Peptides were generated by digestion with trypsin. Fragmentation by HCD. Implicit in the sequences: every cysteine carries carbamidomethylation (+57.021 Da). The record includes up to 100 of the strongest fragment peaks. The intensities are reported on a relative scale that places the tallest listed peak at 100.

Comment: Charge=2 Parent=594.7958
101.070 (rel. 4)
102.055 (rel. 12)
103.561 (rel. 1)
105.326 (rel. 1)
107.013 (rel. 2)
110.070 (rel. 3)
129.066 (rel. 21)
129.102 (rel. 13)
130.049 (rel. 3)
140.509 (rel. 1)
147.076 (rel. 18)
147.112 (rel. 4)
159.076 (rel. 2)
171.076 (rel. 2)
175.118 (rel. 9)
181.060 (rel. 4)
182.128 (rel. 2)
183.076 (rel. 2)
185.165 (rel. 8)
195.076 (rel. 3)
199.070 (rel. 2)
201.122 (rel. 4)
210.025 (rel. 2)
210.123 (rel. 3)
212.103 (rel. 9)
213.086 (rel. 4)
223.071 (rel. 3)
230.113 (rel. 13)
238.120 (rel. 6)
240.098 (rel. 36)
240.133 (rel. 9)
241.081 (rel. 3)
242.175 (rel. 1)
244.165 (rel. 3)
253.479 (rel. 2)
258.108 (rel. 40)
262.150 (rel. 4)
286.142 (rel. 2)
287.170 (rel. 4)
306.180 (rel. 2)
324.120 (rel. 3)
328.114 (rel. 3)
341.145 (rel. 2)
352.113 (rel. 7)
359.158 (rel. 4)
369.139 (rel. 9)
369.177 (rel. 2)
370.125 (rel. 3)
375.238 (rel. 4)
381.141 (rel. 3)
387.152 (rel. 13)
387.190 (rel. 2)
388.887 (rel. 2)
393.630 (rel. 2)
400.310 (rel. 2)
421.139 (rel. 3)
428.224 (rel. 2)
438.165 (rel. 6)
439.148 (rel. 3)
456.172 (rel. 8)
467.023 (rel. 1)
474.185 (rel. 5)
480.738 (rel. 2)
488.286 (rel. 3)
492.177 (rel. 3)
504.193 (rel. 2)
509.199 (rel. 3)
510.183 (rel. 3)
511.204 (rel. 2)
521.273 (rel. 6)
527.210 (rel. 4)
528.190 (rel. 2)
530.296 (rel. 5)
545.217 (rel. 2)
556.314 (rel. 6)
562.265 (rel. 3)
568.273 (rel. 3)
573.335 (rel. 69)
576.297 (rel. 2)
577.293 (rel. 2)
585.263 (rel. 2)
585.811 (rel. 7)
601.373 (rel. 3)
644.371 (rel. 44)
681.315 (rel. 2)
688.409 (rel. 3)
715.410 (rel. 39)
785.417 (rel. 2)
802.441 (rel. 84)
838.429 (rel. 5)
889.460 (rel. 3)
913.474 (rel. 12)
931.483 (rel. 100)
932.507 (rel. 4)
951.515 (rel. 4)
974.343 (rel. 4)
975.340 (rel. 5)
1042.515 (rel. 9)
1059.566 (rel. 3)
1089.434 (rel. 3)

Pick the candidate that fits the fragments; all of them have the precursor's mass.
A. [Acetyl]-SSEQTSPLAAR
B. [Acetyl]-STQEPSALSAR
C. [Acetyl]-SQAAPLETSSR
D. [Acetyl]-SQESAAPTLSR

Best fit: D

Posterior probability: 0.99
Assignments: 175.118 y1 | 262.150 y2 | 375.238 y3 | 573.335 y5 | 287.170 y5++ | 644.371 y6 | 715.410 y7 | 802.441 y8 | 931.483 y9 | 130.049 b1 | 258.108 b2 | 387.152 b3 | 474.185 b4 | 545.217 b5 | 556.314 y5-NH3 | 785.417 y8-NH3 | 913.474 y9-H2O | 1042.515 y10-NH3 | 521.273 y10-H2O++ | 240.098 b2-H2O | 241.081 b2-NH3 | 369.139 b3-H2O | 370.125 b3-NH3 | 456.172 b4-H2O | 527.210 b5-H2O | 528.190 b5-NH3 | 102.055 a1 | 230.113 a2 | 359.158 a3 | 159.076 int SA | 201.122 int LS | 240.133 int AAP | 101.070 imm. Q